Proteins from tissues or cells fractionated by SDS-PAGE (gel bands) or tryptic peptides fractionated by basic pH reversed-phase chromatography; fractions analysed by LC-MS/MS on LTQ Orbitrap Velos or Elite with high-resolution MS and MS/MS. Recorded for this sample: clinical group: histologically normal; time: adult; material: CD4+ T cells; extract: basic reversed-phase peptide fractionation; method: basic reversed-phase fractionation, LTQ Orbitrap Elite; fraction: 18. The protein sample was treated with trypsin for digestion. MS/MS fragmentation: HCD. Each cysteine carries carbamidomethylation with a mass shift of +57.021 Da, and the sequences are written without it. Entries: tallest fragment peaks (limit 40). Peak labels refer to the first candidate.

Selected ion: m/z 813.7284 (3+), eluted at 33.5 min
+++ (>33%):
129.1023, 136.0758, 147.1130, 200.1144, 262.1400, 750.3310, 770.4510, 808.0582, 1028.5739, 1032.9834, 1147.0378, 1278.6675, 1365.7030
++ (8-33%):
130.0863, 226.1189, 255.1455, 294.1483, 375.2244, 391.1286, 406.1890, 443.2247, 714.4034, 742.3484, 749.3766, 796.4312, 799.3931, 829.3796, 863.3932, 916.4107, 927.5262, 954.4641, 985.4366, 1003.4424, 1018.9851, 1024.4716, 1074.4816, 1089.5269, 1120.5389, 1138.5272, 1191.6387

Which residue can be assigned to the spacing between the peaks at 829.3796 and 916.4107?
That is a gap of 87.0311, so it matches serine (S) (residue mass 87.0320).

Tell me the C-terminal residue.
Lysine (K).

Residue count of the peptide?
A total of 23 residues.

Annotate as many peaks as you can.
147.11	y1 +K
262.14	y2 +D
375.22	y3 +L
714.40	y6 +PIE
927.53	y8 +GR
1028.57	y9 +T
1191.64	y10 +Y
1278.67	y11 +S
1365.70	y12 +S
1120.54	y22^2+
200.11	b1 +(+43.01)-R
742.35	b7
829.38	b8 +S
916.41	b9 +S
1003.44	b10 +S
1074.48	b11 +A
863.39	b17^2+
1032.98	b20^2+ +PIE
1089.53	b21^2+ +L
1147.04	b22^2+ +D
129.10	y1-18
130.09	y1-17
406.19	b8-18^2+
985.44	b10-18
1024.47	b20-17^2+
1138.53	b22-17^2+
808.06	parent-17^3+
136.08	Y immonium

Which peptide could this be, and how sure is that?
(+43.01)-RPPSSSSSSSASSYTGRPIELDK
Probability correct: 0.99

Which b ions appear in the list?
b1, b7, b8, b9, b10, b11, b17, b20, b21 and b22.

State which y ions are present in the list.
y1, y2, y3, y6, y8, y9, y10, y11, y12 and y22.

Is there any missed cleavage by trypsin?
No missed cleavages.

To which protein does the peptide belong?
Serine/threonine-protein kinase D2 (PRKD2, Q9BZL6), residues 233 to 255.